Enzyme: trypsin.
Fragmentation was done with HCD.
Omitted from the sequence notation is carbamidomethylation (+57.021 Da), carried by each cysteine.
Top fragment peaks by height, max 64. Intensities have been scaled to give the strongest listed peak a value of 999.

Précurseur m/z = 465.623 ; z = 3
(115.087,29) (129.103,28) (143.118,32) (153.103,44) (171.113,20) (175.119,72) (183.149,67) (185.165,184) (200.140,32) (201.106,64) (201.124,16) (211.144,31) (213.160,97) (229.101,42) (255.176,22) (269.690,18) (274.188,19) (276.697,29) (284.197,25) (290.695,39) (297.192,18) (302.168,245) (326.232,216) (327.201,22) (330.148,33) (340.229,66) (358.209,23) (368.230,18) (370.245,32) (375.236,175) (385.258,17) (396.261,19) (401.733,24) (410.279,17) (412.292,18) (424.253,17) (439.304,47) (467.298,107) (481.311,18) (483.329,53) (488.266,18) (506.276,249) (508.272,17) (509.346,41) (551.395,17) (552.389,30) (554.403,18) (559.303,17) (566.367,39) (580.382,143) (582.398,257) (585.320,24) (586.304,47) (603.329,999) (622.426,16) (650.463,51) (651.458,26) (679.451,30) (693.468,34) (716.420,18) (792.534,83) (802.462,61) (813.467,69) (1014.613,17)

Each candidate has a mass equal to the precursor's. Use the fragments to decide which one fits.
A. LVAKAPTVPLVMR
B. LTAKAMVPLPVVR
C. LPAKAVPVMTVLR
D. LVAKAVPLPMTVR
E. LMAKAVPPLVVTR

D = LVAKAVPLPMTVR. Tally of matched b and y ions: 7 for A, 3 for B, 6 for C, 16 for D and 2 for E.

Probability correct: 0.99
Identified fragments: y5 603.329 | b6 582.398 | y4 506.276 | y5^2+ 302.168 | a2 185.165 | y3 375.236 | b2 213.160 | b8 792.534 | y1 175.119 | y7 813.467 | int(PL-CO) 183.149 | b7^2+ 340.229 | int(PM-CO) 201.106 | b5 483.329 | y5-NH3 586.304 | int(PM) 229.101 | int(PMT) 330.148 | int(AK) 200.140 | int(VA-CO) 143.118 | int(VAKA) 370.245 | int(PL) 211.144 | b7 679.451 | a7 651.458 | b3 284.197 | y5-H2O 585.320 | y3-NH3 358.209 | int(VA) 171.113 | int(KAVP) 396.261 | y2 274.188 | a6 554.403 | b4 412.292 | y6 716.420 | y4-H2O 488.266 | int(TV) 201.124